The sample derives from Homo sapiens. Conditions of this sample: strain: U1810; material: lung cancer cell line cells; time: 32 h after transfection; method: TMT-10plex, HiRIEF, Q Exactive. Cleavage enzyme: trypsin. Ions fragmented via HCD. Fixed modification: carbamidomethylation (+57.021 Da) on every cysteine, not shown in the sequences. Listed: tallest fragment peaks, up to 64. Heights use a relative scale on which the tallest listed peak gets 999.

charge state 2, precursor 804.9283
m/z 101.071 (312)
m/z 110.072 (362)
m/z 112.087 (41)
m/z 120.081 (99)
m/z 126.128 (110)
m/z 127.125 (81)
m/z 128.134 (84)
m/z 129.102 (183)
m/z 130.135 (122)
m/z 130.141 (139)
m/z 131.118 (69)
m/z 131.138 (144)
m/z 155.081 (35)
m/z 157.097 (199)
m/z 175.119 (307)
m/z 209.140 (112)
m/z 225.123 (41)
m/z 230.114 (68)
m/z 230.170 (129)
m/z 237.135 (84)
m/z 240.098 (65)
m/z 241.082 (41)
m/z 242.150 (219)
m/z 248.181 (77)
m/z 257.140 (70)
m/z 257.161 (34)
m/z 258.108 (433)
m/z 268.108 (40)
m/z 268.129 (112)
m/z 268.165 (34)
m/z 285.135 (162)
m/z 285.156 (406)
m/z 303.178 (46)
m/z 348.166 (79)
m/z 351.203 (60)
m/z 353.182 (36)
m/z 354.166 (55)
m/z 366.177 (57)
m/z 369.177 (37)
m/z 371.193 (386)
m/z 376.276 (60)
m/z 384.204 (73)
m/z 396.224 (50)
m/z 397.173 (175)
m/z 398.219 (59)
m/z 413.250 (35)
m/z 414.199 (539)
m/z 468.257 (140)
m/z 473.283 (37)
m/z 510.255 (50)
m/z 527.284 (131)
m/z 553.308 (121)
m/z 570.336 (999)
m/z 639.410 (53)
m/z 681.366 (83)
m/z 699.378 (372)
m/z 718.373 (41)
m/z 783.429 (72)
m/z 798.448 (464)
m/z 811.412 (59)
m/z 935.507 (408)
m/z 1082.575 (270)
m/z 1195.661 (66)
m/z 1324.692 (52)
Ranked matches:
1. [Carbamyl]-IQELFHVEPGLQR	99%
Modified residues: carbamylation on the N-terminus | Elemental formula: C72H113N21O21 | Error: +0.0 ppm | Share of listed intensity explained: 85% | Backbone bonds with an ion: 11 of 12 | Species: Homo sapiens
Peak labels: 101.071: immonium Q, 110.072: immonium H, 112.087: immonium R-NH3, 120.081: immonium F, 129.102: a1, 155.081: int. PG, 157.097: b1, 175.119: y1, 209.140: int. HV-CO, 230.114: int. QE-CO, 237.135: int. HV, 240.098: int. QE-H2O, 242.150: int. LQ, 257.140: int. FH-CO, 257.161: a2, 258.108: int. QE, 268.129: b2-NH3, 268.165: int. PGL, 285.135: int. FH, 285.156: b2, 303.178: y2, 348.166: int. HVE-H2O, 353.182: int. QEL-H2O, 366.177: int. HVE, 371.193: int. QEL, 384.204: int. FHV, 396.224: int. PGLQ, 397.173: b3-NH3, 398.219: int. LFH, 414.199: b3, 468.257: y8^2, 473.283: y4, 510.255: b4-NH3, 527.284: b4, 553.308: y5-NH3, 570.336: y5, 681.366: y6-H2O, 699.378: y6, 718.373: y12-NH3^2, 798.448: y7, 811.412: b6, 935.507: y8, 1082.575: y9, 1195.661: y10, 1324.692: y11